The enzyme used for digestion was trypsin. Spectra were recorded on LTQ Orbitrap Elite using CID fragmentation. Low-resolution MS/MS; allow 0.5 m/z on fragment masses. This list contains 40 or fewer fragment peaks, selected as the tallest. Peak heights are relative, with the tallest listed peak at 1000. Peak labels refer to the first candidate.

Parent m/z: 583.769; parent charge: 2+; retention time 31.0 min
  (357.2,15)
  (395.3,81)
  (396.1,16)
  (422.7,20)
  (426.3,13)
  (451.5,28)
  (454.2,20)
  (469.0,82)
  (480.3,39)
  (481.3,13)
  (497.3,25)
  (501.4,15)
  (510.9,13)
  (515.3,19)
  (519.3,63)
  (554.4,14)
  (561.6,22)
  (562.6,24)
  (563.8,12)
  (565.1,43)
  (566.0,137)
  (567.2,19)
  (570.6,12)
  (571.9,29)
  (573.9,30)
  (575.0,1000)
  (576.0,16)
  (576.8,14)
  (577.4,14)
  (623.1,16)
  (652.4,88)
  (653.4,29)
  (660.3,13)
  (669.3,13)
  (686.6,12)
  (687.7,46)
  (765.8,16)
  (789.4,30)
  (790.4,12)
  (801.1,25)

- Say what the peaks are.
  480.3 y4 | 652.4 y6 +GD | 789.4 y7 +H | 395.3 y7^2 | 469.0 y8^2 +F | 519.3 y9^2 +T | 497.3 b4-H2O | 575.0 precursor-H2O^2 | 481.3 y4 13C | 653.4 y6 13C | 790.4 y7 13C

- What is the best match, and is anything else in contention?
    ETFHGDSFAR | 0.99

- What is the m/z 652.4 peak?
  The identity of the m/z 652.4 peak is y6: the last 6 residues (GDSFAR), charge 1+.

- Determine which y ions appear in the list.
  y4, y6, y7, y8 and y9.

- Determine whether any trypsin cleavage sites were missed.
  The peptide contains none.